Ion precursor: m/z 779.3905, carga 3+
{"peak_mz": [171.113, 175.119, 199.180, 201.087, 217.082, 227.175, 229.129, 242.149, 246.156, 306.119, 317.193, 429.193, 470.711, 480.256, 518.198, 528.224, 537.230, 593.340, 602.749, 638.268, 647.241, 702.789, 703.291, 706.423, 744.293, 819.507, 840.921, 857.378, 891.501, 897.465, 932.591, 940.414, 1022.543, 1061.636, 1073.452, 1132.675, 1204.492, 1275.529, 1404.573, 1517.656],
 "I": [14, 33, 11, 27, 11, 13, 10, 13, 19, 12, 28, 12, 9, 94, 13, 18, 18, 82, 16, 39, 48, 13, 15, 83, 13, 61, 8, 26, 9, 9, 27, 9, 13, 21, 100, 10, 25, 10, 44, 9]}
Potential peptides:
- [-17.0265]-QGHPDEPLTDMAELLLLYAAR (confident)
Elemental formula: C104H162N26O33S | Theoretical neutral mass: 2335.1518 Da | Precursor error: -0.9 ppm | From protein: Thymidylate kinase (tmk, B6EJ04) | Species: Aliivibrio salmonicida | Residues the ladder does not order: Q1-H3, P4-D5, T9-D10
Fragment annotation: 175.119 is y1+, 199.180 is internal-LL-CO, 201.087 is internal-AE, 217.082 is internal-TD, 227.175 is internal-LL, 229.129 is y2-NH3+, 246.156 is y2+, 306.119 is b3+, 317.193 is y3+, 429.193 is b8++, 470.711 is b9-H2O++, 480.256 is y4+, 518.198 is b5+, 528.224 is b10-H2O++, 537.230 is b10++, 593.340 is y5+, 602.749 is b11++, 638.268 is b12++, 647.241 is b6+, 702.789 is b13++, 703.291 is b13++ M+1, 706.423 is y6+, 744.293 is b7+, 819.507 is y7+, 857.378 is b8+, 932.591 is y8+, 940.414 is b9-H2O+, 1061.636 is y9+, 1073.452 is b10+, 1132.675 is y10+, 1204.492 is b11+, 1275.529 is b12+, 1404.573 is b13+, 1517.656 is b14+

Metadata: Species sampled: Aliivibrio salmonicida LFI1238. The sample: strain: LFI1238; medium: minimal medium with 1% beta-chitin as sole carbon source; time: mid-exponential phase. Proteins were cut into peptides with trypsin. Acquisition details: instrument Q Exactive, fragmentation HCD.